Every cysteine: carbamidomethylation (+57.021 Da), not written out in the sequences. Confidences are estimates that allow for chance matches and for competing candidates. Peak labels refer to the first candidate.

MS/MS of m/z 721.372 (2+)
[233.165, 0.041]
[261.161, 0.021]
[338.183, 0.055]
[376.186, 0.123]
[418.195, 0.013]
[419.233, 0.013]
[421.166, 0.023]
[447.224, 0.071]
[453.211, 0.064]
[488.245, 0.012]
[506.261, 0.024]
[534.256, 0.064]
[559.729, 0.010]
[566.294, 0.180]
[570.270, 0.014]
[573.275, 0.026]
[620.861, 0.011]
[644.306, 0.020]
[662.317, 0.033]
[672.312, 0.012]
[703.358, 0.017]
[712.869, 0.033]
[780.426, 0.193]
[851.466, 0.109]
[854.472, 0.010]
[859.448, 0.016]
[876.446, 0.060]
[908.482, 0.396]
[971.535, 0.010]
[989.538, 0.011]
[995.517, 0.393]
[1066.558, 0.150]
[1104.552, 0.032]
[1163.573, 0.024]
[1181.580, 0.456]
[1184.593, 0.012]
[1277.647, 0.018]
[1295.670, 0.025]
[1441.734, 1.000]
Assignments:
y_2 +YR	338.183
y_3 +D	453.211
y_4 +L	566.294
y_5 +K[hydroxyisobutyryl]	780.426
y_6 +A	851.466
y_7 +G	908.482
y_8 +S	995.517
y_9 +A	1066.558
y_10 +D	1181.580
b_2 +FL	261.161
b_3 +D	376.186
b_4 +A	447.224
b_5 +S	534.256
b_7 +GA	662.317
b_8 +K[hydroxyisobutyryl]	876.446
b_9 +L	989.538
b_10 +D	1104.552
y_10-H2O	1163.573
y_11-NH3	1277.647
b_6-H2O	573.275
b_7-H2O	644.306
b_9-H2O	971.535
a_2	233.165
a_4	419.233
a_5	506.261
precursor	1441.734
Suggested sequence: FLDASGAK[hydroxyisobutyryl]LDYR, highly likely, 90%
Monoisotopic mass: 1440.7249 Da | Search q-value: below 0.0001 | Protein match: eIF5-mimic protein 2 (Bzw1, Q9CQC6) | Location: 53-64 | Species: Mus musculus | Precursor neutral mass: 1440.729 Da | Residues whose order the peaks leave open: F1-L2, Y11-R12

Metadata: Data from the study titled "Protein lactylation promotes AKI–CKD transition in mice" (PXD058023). The specimen is from Mus musculus. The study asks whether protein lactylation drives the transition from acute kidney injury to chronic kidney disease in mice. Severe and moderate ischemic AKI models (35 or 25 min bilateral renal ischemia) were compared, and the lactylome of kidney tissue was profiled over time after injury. Sample details: material: kidney. The proteins were cleaved with trypsin. Analysis was carried out on timsTOF Pro. Multiply charged fragments may be listed at their singly charged m/z, since the data were charge-deconvoluted.